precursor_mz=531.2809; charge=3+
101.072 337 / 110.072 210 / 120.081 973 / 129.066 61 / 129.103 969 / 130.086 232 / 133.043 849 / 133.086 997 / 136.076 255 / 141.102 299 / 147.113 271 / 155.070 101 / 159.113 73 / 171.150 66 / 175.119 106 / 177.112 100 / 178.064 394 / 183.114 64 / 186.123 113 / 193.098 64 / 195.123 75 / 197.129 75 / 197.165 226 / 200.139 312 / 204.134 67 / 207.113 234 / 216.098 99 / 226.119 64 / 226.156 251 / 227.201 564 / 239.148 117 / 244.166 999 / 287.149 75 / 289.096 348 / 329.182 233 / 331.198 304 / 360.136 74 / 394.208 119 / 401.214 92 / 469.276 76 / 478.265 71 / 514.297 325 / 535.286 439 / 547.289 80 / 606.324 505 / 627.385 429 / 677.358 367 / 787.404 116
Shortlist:
- (+57.02)-KSQLIC(+57.02)QAAGFSPK [moderate]
- K(+57.02)SQLIC(+57.02)QAAGFSPK [very low]
These differ only in where the modification sits.
Peak assignments (best match):
101.072 → immonium Q
120.081 → immonium F
129.066 → int AG
129.103 → y1-H2O
130.086 → y1-NH3
133.043 → immonium C(cam)
147.113 → y1
186.123 → b1
216.098 → int SQ
226.156 → y2-H2O
244.166 → y2
289.096 → int C(+57.02)Q
329.182 → int SQL
331.198 → y3
360.136 → int C(+57.02)QA
394.208 → b6++
401.214 → b3
478.265 → y4
514.297 → b4
535.286 → y5
606.324 → y6
627.385 → b5
677.358 → y7
787.404 → b6

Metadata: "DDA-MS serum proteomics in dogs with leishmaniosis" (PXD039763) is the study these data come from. Organism: Canis lupus familiaris. Sample details: material: serum; extract: SCX elution 100 mM NH4HCO3. The peptides result from digestion with trypsin. Measured on Q Exactive.